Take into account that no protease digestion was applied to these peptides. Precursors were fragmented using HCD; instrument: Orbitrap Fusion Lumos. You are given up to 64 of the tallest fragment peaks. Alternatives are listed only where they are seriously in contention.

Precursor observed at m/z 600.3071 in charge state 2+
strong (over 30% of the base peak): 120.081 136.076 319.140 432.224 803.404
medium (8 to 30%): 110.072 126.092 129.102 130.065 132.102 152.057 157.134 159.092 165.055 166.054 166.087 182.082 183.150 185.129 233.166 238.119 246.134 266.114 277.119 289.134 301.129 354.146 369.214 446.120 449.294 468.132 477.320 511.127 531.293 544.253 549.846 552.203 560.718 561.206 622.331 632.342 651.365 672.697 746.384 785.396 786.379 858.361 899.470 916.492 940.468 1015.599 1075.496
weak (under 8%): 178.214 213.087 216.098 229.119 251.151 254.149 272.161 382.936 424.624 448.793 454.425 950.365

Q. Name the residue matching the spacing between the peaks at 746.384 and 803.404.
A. A residue mass of 57.021, that of glycine (G), matches the observed gap of 57.020.

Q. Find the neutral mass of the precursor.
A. A neutral mass of 1198.600 Da follows from (m/z − 1.00728) × 2.

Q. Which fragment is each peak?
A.
mz,ion
182.082,y1
319.140,y2
432.224,y3
531.293,y4
632.342,y5
746.384,y6
803.404,y7
916.492,y8
213.087,b2
301.129,y2-H2O
785.396,y7-H2O
786.379,y7-NH3
899.470,y8-NH3
266.114,b3-H2O
110.072,immonium H
136.076,immonium Y

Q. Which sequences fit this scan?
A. (-17.03)-QTALGNTVLHY (firm, 99%)

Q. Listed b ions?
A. b2.